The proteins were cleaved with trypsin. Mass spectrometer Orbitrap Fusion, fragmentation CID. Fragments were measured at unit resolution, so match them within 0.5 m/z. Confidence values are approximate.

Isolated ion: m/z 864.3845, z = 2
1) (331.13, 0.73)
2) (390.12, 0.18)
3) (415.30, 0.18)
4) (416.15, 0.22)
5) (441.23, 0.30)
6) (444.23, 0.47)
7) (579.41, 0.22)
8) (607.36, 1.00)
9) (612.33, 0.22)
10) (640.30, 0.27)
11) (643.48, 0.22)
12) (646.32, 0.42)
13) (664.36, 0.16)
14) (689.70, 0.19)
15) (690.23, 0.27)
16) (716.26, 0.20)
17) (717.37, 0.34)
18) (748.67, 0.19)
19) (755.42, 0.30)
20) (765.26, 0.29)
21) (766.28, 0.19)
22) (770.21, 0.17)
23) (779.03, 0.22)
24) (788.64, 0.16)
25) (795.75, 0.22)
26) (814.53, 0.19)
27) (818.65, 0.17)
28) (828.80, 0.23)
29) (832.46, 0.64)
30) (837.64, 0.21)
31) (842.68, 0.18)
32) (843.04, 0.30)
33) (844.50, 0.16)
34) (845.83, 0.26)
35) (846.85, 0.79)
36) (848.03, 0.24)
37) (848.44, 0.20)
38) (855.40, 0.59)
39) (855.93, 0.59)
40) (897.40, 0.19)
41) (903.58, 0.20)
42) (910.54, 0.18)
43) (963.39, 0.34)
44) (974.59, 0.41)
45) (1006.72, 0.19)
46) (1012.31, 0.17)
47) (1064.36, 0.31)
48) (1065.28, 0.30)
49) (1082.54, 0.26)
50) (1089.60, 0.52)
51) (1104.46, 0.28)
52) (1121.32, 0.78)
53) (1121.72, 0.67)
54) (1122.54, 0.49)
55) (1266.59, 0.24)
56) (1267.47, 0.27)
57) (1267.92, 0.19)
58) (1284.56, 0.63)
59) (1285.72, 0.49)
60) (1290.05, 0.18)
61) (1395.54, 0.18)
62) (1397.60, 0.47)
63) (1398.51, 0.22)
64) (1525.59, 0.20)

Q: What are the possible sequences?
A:
1. C(+57.02)AVLYGTDMANAQDAK (99%)

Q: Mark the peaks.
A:
646.32	y6
717.37	y7
848.44	y8
963.39	y9
1064.36	y10
1121.32	y11
1284.56	y12
1397.60	y13
331.13	b3
444.23	b4
607.36	b5
664.36	b6
765.26	b7
1082.54	b10
1395.54	b13
1104.46	y11-NH3
1267.47	b12 or y12-NH3
855.40	precursor-H2O^2
766.28	b7 iso1
1285.72	y12 iso1
1398.51	y13 iso1

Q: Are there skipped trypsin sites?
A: There are none.

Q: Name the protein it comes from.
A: Calmodulin (AB1Y20_003861, A0AB34J7S2), residues 1087 to 1102.

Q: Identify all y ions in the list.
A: y6, y7, y8, y9, y10, y11, y12 and y13.